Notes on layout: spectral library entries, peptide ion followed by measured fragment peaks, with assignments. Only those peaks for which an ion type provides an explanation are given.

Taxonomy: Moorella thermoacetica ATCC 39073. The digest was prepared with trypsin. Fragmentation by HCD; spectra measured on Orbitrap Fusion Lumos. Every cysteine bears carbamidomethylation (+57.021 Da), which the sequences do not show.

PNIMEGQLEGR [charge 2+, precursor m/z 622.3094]
158.092	3	y1-NH3
175.119	12	y1
184.109	10	a2
186.088	4	internal-GQ
200.139	11	internal-NI-CO
212.103	97	b2
228.134	4	internal-NI
232.140	16	y2
297.193	5	a3
308.158	3	b3-NH3
315.131	3	internal-EGQ
325.187	36	b3
361.184	6	y3
456.228	4	b4
457.239	3	y4-NH3
474.270	8	y4
602.322	6	y5
613.799	5	precursor-NH3²⁺
659.348	56	y6
770.380	9	y7-H2O
771.366	3	y7-NH3
788.389	67	y7
919.430	100	y8
1015.495	3	y9-NH3
1032.518	61	y9
1129.542	5	y10-NH3
1146.559	42	y10
Confidence: 99%

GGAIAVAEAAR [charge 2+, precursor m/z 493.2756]
143.118	2	internal-AV-CO
157.134	7	internal-AI-CO
158.092	2	a3
171.113	2	internal-AV
175.119	7	y1
185.129	5	internal-AI
186.087	17	b3
201.087	1	internal-AE
229.131	7	y2-NH3
242.149	2	internal-GAI
246.156	1	y2
256.167	1	internal-AIA
271.176	15	a4
272.124	2	internal-AEA
299.171	7	b4
300.165	3	y3-NH3
317.193	9	y3
342.214	7	a5
370.208	6	b5
371.195	1	internal-AVAE
446.236	10	y4
469.279	1	b6
500.242	2	y5-NH3
517.273	42	y5
616.341	53	y6
670.353	1	y7-NH3
687.378	100	y7
800.463	9	y8
Confidence: 99%